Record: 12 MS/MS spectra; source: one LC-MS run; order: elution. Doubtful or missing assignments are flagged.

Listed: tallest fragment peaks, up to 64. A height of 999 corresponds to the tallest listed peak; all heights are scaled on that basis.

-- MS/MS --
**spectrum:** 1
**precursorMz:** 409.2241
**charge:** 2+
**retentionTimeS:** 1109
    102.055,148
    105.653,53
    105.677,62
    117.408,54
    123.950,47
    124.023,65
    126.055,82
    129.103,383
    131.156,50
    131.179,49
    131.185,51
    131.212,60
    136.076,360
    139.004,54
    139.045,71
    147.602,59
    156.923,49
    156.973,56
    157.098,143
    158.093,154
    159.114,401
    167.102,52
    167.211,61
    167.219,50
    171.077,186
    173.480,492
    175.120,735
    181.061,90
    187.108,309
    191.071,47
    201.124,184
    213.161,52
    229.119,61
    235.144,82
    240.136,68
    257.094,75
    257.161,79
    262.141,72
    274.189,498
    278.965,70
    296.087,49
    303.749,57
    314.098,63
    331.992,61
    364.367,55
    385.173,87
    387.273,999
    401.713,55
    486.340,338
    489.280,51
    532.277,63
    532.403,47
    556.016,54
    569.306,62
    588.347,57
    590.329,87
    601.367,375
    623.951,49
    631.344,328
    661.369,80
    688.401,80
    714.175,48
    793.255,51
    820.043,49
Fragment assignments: 175.120 y(1), 274.189 y(2), 387.273 y(3), 486.340 y(4), 601.367 y(5), 688.401 y(6), 158.093 y(1)-NH3, 257.161 y(2)-NH3, 314.098 b(3)-H2O, 102.055 a(1)
Possible peptides:
* ESDVIVR (prob. 98%)

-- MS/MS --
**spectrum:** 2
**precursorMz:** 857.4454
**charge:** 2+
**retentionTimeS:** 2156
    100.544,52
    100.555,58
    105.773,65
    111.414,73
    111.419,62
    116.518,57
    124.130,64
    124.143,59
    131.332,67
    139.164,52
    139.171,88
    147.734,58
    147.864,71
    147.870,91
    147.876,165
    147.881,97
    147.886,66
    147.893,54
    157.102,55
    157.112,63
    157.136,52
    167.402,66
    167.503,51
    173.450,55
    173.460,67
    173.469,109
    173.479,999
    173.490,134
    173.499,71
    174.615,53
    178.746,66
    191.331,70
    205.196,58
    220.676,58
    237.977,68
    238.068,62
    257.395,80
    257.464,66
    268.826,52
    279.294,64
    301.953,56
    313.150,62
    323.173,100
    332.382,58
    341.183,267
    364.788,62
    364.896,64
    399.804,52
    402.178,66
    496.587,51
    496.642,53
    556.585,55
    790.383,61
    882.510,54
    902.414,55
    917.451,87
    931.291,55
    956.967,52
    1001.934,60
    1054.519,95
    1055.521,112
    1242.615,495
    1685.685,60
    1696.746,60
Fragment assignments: no assignments
Possible peptides: unidentified

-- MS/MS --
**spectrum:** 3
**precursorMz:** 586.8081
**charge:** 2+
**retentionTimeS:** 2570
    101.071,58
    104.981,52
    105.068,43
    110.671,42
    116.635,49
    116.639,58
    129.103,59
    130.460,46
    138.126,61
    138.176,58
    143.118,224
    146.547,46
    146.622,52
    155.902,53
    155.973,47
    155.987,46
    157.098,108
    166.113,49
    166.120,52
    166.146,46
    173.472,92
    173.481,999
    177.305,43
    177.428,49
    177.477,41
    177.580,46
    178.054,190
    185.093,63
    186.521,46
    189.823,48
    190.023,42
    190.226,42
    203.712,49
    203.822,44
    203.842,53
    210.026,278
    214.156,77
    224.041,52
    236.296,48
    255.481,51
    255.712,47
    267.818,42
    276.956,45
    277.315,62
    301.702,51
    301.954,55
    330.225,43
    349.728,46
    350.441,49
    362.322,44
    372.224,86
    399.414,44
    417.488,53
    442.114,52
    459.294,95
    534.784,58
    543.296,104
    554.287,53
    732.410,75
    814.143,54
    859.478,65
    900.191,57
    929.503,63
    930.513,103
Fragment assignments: 459.294 y(5), 732.410 y(7), 543.296 y(10)^2+, 185.093 b(2), 129.103 y(1)-H2O, 534.784 y(10)-NH3^2+, 157.098 a(2), 101.071 immonium Q
Possible peptides:
* SPQQC[Carbamidomethyl]LGALAK (prob. 55%)

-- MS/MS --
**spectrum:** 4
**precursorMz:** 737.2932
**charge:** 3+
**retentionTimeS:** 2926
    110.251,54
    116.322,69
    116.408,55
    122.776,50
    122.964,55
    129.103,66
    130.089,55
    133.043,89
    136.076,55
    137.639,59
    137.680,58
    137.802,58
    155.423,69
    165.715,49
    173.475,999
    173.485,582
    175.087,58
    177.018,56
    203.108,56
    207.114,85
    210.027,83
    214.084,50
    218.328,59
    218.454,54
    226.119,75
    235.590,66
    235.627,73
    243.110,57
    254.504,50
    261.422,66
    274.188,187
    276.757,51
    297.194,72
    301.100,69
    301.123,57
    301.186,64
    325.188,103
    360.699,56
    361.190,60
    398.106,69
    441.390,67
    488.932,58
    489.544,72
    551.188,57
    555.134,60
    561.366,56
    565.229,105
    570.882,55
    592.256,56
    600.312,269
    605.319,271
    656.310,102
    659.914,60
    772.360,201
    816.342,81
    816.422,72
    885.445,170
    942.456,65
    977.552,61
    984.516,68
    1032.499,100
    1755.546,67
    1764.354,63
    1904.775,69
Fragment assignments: no assignments
Possible peptides: no reliable match

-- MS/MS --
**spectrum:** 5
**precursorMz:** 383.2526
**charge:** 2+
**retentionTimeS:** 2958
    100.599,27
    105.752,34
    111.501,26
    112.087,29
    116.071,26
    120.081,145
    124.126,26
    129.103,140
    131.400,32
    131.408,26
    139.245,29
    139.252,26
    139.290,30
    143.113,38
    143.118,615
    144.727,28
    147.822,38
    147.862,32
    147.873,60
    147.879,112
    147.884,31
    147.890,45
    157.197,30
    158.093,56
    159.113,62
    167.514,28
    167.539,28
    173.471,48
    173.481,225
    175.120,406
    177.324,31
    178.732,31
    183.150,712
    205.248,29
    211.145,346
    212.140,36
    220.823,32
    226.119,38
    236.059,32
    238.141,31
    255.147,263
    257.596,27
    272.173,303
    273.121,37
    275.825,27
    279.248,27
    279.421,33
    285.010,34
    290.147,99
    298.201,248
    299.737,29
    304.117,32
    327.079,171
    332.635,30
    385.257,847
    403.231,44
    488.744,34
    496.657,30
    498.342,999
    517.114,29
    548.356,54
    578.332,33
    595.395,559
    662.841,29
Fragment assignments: 175.120 y(1), 272.173 y(2), 385.257 y(3), 498.342 y(4), 595.395 y(5), 298.201 y(5)^2+, 158.093 y(1)-NH3, 255.147 y(2)-NH3, 143.118 a(2), 183.150 internal IP-CO, 211.145 internal IP, 112.087 immonium R-NH3
Possible peptides:
* GIPIIPR (prob. 85%)

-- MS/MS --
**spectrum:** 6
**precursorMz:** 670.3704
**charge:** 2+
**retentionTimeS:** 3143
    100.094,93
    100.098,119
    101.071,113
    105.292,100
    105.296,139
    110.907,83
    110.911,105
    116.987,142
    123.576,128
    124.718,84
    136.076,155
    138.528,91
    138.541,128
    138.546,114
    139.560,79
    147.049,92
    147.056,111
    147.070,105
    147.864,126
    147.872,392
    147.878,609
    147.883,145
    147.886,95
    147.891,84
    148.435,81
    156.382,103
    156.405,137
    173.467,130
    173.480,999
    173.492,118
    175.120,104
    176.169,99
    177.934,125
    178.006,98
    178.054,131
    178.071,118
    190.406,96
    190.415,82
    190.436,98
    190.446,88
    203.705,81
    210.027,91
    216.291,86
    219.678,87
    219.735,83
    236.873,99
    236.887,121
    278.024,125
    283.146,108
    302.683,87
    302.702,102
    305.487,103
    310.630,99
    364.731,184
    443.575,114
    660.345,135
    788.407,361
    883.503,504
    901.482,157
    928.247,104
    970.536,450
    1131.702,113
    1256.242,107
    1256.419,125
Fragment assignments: 175.120 y(1), 883.503 y(8), 970.536 y(9), 101.071 a(2)
Possible peptides:
* GAAGLSPQAVEAIR (prob. 60%)

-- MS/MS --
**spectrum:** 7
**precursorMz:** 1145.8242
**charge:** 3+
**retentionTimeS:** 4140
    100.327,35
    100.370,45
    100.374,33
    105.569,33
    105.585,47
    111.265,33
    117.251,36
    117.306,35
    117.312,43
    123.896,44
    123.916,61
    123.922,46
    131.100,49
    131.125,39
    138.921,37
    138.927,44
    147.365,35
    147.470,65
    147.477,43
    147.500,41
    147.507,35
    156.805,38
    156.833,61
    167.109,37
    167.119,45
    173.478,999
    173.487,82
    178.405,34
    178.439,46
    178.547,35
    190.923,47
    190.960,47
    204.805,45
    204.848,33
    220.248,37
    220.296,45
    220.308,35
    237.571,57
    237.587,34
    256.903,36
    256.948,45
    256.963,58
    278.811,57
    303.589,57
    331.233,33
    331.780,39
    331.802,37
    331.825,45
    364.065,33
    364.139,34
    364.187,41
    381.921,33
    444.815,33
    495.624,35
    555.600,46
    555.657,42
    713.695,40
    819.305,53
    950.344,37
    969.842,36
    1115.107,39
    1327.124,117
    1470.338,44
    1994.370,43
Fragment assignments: no assignments
Possible peptides: unknown

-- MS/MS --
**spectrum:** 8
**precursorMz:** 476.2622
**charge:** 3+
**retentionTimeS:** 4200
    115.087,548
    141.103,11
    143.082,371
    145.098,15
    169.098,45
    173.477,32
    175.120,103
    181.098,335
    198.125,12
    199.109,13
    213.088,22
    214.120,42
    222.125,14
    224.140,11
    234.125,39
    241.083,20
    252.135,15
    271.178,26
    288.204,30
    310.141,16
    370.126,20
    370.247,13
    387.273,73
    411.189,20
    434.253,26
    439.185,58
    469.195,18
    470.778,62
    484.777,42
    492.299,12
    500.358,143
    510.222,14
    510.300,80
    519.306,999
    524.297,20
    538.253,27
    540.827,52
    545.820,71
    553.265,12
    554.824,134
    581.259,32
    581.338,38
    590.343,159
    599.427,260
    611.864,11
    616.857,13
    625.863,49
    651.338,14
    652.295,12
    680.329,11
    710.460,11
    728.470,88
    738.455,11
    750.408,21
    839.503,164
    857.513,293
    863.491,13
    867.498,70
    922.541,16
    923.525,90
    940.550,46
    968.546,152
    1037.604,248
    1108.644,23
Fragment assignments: no assignments
Possible peptides: unknown

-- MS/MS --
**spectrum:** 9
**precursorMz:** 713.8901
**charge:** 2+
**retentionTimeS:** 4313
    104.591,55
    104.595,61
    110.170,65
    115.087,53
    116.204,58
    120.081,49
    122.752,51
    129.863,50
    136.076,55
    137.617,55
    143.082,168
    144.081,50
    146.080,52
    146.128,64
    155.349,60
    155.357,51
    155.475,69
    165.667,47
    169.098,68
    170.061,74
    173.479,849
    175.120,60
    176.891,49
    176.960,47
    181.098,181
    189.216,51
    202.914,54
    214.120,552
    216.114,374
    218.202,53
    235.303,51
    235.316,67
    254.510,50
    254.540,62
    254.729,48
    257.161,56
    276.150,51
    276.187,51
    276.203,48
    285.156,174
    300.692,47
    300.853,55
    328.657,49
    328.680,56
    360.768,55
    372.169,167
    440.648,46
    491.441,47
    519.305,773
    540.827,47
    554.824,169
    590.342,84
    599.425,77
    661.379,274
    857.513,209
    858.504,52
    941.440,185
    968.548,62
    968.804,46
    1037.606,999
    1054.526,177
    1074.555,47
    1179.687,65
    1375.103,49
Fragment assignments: no assignments
Possible peptides: no peptide assigned

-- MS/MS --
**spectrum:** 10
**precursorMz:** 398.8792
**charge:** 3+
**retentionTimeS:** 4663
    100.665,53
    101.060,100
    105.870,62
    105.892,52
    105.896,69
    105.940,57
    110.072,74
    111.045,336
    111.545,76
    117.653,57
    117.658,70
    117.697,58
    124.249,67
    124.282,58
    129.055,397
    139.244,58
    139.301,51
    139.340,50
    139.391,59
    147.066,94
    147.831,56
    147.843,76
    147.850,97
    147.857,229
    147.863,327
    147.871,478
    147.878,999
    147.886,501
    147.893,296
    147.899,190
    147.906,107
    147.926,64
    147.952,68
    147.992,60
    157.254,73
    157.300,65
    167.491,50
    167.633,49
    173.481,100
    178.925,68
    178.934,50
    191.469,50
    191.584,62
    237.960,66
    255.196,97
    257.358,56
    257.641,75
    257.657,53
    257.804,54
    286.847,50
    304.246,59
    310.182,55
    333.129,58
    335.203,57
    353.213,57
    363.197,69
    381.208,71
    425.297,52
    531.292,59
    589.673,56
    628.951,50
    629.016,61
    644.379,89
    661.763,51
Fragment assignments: 531.292 y(4), 644.379 y(5), 110.072 immonium H
Possible peptides:
* ANVEHLLENR (prob. 40%)

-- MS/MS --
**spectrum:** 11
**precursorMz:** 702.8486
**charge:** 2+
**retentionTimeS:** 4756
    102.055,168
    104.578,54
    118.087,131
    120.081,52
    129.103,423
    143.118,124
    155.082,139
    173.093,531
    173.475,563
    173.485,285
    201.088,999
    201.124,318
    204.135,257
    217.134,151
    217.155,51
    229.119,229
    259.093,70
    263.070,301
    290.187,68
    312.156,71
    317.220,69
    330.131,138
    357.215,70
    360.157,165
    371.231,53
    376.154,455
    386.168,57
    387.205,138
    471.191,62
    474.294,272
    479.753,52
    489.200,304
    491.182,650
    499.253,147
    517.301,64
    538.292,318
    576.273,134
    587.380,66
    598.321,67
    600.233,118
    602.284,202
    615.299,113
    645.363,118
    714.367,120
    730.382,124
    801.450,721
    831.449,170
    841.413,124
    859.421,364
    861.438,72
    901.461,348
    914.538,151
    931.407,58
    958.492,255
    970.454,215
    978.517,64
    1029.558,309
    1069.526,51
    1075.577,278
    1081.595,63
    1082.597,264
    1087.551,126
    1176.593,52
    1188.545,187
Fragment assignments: no assignments
Possible peptides: unassigned
Some peaks fit a peptide that may have been co-isolated: DLM[Oxidation]DIVGGAEALKG, 2+, precursor 702.86. Ions: 204.135 y(2), 229.119 b(2), 317.220 y(3), 376.154 b(3), 491.182 b(4), 517.301 y(5), 801.450 y(9), 1029.558 y(11), 1176.593 y(12)

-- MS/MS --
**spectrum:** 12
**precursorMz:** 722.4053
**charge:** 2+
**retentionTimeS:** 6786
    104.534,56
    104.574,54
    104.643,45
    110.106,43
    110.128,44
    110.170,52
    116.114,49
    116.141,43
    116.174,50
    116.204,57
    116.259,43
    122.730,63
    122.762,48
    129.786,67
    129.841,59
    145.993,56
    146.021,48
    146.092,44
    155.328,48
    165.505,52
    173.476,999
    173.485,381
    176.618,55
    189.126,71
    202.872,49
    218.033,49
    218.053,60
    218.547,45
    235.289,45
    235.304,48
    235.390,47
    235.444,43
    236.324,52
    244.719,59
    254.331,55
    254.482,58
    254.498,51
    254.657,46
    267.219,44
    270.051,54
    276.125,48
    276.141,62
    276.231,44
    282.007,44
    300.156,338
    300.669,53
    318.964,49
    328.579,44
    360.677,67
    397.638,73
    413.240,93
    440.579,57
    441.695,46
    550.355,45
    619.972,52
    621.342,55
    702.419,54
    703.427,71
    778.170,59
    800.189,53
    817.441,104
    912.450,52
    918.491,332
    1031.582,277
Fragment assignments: 702.419 y(6), 817.441 y(7), 918.491 y(8), 1031.582 y(9), 300.156 b(3), 413.240 b(4), 621.342 y(11)-H2O^2+
Possible peptides:
* LADLLTDVLDISR (prob. 90%)

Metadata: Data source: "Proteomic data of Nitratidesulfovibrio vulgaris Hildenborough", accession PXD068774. Species sampled: Nitratidesulfovibrio vulgaris str. Hildenborough. Experimental condition: strain: Hildenborough DSM 644; material: whole cell pellet; treatment: no sulfamethoxazole; dose: 0 µM; medium: hydrogen, acetate, sulfate; time: day 31, late stationary phase; extract: tryptic digest of crude extract. Proteins were proteolysed with trypsin. Note that the data were acquired on Orbitrap Fusion with HCD fragmentation.